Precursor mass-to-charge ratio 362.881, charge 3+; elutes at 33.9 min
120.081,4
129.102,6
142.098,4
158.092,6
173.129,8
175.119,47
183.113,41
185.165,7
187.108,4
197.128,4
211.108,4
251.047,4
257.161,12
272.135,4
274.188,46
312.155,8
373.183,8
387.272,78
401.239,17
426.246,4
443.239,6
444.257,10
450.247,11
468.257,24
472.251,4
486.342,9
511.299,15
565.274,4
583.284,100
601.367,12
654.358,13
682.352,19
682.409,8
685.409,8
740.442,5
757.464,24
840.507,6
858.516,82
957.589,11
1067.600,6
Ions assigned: 175.119: y1 +R | 274.188: y2 +V | 387.272: y3 +I | 486.342: y4 +V | 601.367: y5 +D | 757.464: y6 +R | 858.516: y7 +T | 957.589: y8 +V | 158.092: y1-NH3 | 257.161: y2-NH3 | 740.442: y6-NH3 | 840.507: y7-H2O | 211.108: b2-H2O | 312.155: b3-H2O | 468.257: b4-H2O | 583.284: b5-H2O | 682.352: b6-H2O | 272.135: internal RD | 373.183: internal TRD | 472.251: internal VTRD
ID: EVTRDVIVR
Probability: 0.99
Calculated mass: 1085.6193 Da
Bond coverage: 8 of 8
From protein: Serine/threonine-protein kinase MRCK beta (CDC42BPB, Q9Y5S2)
Taxon: Homo sapiens
Order taken from the database: none

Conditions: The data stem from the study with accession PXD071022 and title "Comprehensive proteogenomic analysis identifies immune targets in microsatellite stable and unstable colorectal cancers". The biological material was derived from Homo sapiens. Conditions of this sample: material: primary tumor tissue (colon); clinical group: colorectal adenocarcinoma; extract: HLA class I peptides (W6/32 immunoprecipitation). Undigested sample; no protease applied. Recorded on Orbitrap Ascend.